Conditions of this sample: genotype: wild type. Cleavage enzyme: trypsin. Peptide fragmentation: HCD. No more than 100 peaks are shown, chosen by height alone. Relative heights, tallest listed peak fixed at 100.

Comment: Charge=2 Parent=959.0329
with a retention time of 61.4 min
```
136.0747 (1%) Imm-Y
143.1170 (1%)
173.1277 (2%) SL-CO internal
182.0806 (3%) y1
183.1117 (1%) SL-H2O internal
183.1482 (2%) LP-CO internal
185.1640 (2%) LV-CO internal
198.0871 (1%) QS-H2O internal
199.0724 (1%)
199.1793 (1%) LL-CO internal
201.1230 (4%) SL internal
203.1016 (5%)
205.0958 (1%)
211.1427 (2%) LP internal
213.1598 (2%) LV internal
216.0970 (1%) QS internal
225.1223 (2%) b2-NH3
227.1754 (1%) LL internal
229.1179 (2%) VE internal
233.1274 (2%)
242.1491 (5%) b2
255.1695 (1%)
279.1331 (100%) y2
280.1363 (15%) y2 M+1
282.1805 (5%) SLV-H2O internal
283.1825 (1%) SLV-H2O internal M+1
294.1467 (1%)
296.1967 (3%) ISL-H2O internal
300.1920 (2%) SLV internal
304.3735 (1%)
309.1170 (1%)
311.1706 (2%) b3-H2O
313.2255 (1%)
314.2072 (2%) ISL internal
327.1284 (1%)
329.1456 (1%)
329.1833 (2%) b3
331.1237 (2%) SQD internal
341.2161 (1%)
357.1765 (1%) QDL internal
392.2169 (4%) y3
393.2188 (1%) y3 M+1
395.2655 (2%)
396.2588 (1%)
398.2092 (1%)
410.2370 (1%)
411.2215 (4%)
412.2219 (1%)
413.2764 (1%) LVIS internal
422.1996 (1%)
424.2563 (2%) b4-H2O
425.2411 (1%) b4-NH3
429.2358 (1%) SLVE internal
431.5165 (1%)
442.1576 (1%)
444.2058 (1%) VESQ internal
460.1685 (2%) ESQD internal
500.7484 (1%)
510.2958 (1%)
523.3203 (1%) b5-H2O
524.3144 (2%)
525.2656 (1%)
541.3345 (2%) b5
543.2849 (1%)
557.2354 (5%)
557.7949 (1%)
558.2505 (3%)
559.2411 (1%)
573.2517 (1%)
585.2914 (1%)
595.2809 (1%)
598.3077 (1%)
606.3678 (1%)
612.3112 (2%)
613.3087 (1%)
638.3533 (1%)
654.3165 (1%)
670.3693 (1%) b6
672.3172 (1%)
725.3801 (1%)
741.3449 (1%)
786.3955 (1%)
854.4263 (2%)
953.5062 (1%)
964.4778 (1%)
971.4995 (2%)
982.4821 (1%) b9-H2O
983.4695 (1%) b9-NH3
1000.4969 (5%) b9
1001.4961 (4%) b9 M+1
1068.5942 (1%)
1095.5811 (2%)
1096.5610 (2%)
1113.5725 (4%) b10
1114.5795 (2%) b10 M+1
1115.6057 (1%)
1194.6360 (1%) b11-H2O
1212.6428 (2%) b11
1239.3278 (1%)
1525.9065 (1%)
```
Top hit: LQSLVESQDLVISLLPY [99%]
Formula: C88H145N19O28 | Calculated monoisotopic mass: 1916.0506 Da | Precursor mass error: +0.3 ppm | Intensity explained: 73% | Cleavages seen: 10 of 16 | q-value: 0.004 | Precursor neutral mass: 1916.051 Da